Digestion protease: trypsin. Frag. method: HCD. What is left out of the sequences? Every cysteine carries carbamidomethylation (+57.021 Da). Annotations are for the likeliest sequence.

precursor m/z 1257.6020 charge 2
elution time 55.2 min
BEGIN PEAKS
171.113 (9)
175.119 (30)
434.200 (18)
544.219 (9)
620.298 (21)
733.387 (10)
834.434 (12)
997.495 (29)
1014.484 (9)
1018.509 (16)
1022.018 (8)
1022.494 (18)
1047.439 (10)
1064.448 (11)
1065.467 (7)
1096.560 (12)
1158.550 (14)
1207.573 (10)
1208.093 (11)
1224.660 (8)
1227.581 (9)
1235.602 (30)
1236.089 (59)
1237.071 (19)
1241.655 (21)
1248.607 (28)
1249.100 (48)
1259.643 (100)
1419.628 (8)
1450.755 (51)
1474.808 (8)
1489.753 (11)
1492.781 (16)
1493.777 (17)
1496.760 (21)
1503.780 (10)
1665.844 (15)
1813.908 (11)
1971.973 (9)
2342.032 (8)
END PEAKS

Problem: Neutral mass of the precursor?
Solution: 2513.189 Da [(m/z − 1.00728) × 2].

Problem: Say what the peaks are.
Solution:
- y1, 175.119
- y4, 434.200
- y6, 620.298
- y7, 733.387
- y8, 834.434
- y9, 997.495
- y10, 1096.560
- y11, 1224.660
- y13, 1450.755
- y15, 1665.844
- y21 2+, 1158.550
- b5, 544.219
- b10, 1064.448
- a2, 171.113

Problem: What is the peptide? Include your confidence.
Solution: TPCNAGTFSQPEKVYTLSVSGDR - confident, 99%